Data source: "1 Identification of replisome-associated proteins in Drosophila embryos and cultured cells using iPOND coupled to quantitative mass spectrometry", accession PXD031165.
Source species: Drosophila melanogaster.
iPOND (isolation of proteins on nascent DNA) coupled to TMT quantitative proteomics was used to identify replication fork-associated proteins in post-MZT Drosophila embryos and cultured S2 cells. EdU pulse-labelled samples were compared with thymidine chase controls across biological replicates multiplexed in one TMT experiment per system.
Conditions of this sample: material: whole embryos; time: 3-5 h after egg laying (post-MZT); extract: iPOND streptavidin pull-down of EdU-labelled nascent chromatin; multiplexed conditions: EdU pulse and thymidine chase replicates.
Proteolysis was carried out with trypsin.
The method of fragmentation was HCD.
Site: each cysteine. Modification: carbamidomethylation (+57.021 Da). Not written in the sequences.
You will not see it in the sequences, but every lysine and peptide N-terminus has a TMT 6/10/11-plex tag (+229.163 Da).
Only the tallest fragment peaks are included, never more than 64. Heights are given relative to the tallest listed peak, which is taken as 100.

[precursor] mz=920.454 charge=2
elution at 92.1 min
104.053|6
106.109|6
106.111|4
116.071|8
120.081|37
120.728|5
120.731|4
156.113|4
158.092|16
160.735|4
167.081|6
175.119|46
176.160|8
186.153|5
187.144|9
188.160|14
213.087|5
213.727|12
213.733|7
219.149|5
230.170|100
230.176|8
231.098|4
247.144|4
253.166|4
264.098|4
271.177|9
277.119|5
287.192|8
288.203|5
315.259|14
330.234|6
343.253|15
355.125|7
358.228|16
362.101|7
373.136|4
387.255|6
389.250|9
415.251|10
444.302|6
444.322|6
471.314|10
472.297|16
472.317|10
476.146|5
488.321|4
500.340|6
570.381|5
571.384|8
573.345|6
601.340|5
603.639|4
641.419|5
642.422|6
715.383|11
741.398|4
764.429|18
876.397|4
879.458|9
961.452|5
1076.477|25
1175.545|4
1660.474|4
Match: IEENMDDVFETLR (confidence 0.99)
PTMs: only the fixed ones; Chemical formula: C76[13C]4H127N18[15N]O28S; Theoretical neutral mass: 1838.8923 Da; Matched intensity: 64%; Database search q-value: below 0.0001; Source protein: Protein slender lobes (sle, Q8INM3); Residues: 297-309; Protein's organism: Drosophila melanogaster; Observed mass: 1838.893 Da; Order not shown by the fragments: M5-D6, F9-E10
Interpreted peaks: y1 175.119, y2 288.203, y3 389.250, y6 764.429, y7 879.458, b1 343.253, b2 472.297, b3 601.340, b4 715.383, b6 961.452, b7 1076.477, b8 1175.545, y1-NH3 158.092, y2-NH3 271.177, a1 315.259, a2 444.302, a3 573.345, internal ET-H2O 213.087, internal VF-CO 219.149, internal ET 231.098, internal VF 247.144, internal FE 277.119, internal EEN-H2O 355.125, internal MDD 362.101, internal EEN 373.136, internal NMDD 476.146, imm(M) 104.053, imm(F) 120.081, cleaved tag 230.170